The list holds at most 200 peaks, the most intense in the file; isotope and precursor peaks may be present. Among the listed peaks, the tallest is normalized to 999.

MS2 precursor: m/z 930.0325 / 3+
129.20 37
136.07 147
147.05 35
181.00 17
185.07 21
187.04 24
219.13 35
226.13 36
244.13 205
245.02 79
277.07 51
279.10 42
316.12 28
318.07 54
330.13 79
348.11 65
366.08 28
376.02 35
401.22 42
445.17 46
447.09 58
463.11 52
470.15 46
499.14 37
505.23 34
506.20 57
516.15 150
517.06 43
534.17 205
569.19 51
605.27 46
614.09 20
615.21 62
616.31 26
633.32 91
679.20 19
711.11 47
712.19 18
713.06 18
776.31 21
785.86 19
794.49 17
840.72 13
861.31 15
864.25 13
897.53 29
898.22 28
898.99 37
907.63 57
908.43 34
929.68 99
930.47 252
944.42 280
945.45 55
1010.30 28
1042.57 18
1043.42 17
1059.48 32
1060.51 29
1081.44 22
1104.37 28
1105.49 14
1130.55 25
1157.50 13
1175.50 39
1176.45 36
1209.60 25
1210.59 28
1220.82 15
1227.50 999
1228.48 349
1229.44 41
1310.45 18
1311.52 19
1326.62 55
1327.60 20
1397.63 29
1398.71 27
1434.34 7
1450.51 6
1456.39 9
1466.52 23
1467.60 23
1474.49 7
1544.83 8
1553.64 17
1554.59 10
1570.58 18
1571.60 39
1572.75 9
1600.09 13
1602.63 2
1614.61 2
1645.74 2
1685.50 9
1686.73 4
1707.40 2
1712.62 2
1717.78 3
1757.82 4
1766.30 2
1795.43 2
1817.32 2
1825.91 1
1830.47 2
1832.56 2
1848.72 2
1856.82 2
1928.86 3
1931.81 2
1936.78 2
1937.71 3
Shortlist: {"EDYDSSYDPYSYQADYDGHTGDPK": "good"}
Mods: none
Calculated monoisotopic mass: 2787.0732 Da
Precursor error: +0.9 ppm
Bonds covered: 7 of 23
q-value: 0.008
Order taken from the database: E1-D8, P9-S11, Y12-Q13, D15-D17, G18-D22
Peak identities: 244.13 is y2 | 136.07 is immonium Y | 907.63 is y16++ | 711.11 is y7 | 1175.50 is y11 | 499.14 is y5-H2O | 226.13 is y2-H2O | 147.05 is y1 | 505.23 is b4-H2O | 1104.37 is y10 | 1466.52 is y13 | 1467.60 is y13 isotope | 712.19 is y7 isotope | 1105.49 is y10 isotope

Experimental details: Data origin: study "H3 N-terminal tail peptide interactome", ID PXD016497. The sample analysed here came from Xenopus laevis. Recorded for this sample: material: egg extract; extract: biotinylated H3.3 N-terminal tail peptide pull-down, streptavidin beads. enzyme=trypsin. Acquisition: HCD on Orbitrap Fusion. Fragment m/z values are accurate only to about 0.5.